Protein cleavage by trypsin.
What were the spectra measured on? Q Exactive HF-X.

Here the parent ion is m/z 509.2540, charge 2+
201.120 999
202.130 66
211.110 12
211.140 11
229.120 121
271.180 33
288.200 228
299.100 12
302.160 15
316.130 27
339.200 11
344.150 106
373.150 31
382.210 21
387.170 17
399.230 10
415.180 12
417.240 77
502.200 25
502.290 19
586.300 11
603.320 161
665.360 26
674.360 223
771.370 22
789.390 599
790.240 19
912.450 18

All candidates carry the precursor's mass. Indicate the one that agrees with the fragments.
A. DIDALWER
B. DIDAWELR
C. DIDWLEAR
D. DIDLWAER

Candidate B.

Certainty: near certain
Marked peaks:
* 201.12 = a2
* 211.11 = b2-18
* 229.12 = b2
* 271.18 = y2-17
* 288.20 = y2
* 316.13 = int. WE
* 344.15 = b3
* 373.15 = int. DAW
* 399.23 = y3-18
* 415.18 = b4
* 417.24 = y3
* 586.30 = y4-17
* 603.32 = y4
* 674.36 = y5
* 771.37 = y6-18
* 789.39 = y6